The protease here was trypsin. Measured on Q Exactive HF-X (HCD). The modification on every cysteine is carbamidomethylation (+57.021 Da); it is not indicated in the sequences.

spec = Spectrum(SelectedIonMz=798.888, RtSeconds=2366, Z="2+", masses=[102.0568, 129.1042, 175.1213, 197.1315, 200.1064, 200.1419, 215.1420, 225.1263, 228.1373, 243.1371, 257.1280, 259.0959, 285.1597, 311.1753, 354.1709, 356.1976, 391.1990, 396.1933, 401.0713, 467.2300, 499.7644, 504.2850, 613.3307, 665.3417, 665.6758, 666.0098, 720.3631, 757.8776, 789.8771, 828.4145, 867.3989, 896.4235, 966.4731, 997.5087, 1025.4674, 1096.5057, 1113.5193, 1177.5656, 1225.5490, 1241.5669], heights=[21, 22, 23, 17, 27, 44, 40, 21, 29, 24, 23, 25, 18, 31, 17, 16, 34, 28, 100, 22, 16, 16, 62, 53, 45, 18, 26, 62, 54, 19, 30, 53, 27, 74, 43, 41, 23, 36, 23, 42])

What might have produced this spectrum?
QAGVGAM(+15.99)VM(+15.99)SEISER
Confidence: 0.90
Not ruled out: none

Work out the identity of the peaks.
precursor-H2O(2+) (789.88), y11 (1241.57), y11-CH4SO (1177.57), y3 (391.20), y7 (867.40), AGV internal (228.14), b5-NH3 (396.19), b2 (200.11), y8 (966.47), y6 (720.36), y1 (175.12), b3 (257.13), b6-NH3 (467.23), immonium E (102.06), AGVG internal (285.16), b4 (356.20), y4 (504.29)
Looks chimeric with: ELEEAESNYDLER [z=2] - b2 (243.14), y7 (896.42), y8 (1025.47), y9 (1096.51), y10 (1225.55)